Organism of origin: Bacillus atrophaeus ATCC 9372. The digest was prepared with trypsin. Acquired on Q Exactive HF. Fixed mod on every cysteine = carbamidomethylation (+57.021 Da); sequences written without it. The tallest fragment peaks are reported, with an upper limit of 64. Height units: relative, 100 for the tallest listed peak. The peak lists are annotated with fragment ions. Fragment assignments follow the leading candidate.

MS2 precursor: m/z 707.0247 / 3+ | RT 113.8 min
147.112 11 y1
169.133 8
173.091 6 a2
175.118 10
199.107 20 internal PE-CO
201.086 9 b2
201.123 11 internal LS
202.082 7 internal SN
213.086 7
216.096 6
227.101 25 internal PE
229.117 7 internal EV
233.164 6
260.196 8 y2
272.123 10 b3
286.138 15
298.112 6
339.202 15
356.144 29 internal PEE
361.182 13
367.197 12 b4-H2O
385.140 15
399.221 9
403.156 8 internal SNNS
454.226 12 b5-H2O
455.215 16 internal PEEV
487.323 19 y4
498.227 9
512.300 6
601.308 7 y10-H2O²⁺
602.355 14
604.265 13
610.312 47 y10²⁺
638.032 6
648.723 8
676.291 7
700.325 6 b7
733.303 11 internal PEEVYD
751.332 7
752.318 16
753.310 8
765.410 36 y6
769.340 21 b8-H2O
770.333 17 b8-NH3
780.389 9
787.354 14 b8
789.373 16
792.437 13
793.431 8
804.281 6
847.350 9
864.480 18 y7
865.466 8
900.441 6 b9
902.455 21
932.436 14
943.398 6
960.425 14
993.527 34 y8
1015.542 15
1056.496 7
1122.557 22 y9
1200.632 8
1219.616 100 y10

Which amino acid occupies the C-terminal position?
That is lysine (K).

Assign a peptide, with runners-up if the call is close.
EAALSNNSIPEEVYDNLIK [high]

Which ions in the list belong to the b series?
b2, b3, b7, b8 and b9.

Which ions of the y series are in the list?
y1, y2, y4, y6, y7, y8, y9 and y10.